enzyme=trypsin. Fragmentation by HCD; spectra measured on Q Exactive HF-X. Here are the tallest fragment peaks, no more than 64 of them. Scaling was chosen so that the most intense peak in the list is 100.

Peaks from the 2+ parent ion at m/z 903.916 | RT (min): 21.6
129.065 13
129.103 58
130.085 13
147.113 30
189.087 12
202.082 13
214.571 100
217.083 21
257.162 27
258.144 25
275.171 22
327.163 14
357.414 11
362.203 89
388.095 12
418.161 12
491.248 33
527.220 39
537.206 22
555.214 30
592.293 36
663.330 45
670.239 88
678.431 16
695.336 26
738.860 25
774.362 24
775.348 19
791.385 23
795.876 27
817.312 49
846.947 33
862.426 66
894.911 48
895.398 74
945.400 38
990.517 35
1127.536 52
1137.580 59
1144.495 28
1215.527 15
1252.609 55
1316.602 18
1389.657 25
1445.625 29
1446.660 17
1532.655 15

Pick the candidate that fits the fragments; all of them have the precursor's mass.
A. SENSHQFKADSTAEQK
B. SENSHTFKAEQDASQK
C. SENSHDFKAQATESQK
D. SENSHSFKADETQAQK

C
b and y ion matches: 13 for A, 13 for B, 26 for C and 11 for D.

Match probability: 99%
Peak annotations: 147.113 y1, 275.171 y2, 362.203 y3, 491.248 y4, 592.293 y5, 663.330 y6, 791.385 y7, 862.426 y8, 990.517 y9, 1137.580 y10, 1252.609 y11, 1389.657 y12, 695.336 y12(2+), 738.860 y13(2+), 795.876 y14(2+), 217.083 b2, 418.161 b4, 555.214 b5, 670.239 b6, 817.312 b7, 945.400 b8, 1144.495 b10, 1215.527 b11, 1316.602 b12, 1445.625 b13, 1532.655 b14, 129.103 y1-18, 130.085 y1-17, 257.162 y2-18, 258.144 y2-17, 774.362 y7-17, 537.206 b5-18, 189.087 a2, 527.220 a5, 894.911 p-18(2+), 895.398 p-17(2+), 202.082 internal NS